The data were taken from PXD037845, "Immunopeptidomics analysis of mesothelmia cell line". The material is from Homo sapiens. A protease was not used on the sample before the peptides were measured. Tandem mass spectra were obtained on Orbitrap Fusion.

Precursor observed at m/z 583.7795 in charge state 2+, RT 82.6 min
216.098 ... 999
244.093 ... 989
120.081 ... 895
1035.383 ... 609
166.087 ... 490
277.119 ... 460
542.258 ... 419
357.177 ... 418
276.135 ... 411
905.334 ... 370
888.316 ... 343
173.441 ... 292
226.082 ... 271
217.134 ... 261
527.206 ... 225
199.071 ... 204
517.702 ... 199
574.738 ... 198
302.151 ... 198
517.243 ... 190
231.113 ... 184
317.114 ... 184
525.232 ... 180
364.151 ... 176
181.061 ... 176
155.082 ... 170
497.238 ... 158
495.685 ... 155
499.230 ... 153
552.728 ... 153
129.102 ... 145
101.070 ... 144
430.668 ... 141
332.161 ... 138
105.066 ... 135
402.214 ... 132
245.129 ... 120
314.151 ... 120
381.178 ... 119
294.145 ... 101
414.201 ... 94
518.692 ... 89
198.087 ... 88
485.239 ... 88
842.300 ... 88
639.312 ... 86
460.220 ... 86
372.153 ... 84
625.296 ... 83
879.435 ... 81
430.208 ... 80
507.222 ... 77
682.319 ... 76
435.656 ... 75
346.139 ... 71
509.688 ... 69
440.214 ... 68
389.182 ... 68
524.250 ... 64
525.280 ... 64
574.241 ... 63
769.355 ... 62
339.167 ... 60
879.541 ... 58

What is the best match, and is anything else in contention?
NEIGAGPFSQF
ID confidence: very high, 99%

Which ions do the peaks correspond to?
imm Q 101.070, imm F 120.081, internal-GP 155.082, y1 166.087, a2 216.098, internal-PF-CO 217.134, b2-H2O 226.082, b2 244.093, internal-PF 245.129, y2-H2O 276.135, y2-NH3 277.119, y2 294.145, internal-GPF 302.151, internal-PFS-H2O 314.151, internal-PFS 332.161, b3-H2O 339.167, b3 357.177, y3-NH3 364.151, y3 381.178, internal-GPFS 389.182, b4 414.201, internal-PFSQ 460.220, b5 485.239, b6-H2O 524.250, b6-NH3 525.232, b6 542.258, y5 625.296, b7 639.312, y6 682.319, b8-NH3 769.355

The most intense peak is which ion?
You are looking at a2 at m/z 216.098, which corresponds to the first 2 residues (NE), charge 1+, minus CO.

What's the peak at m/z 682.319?
m/z 682.319 is y6: the last 6 residues (GPFSQF), charge 1+.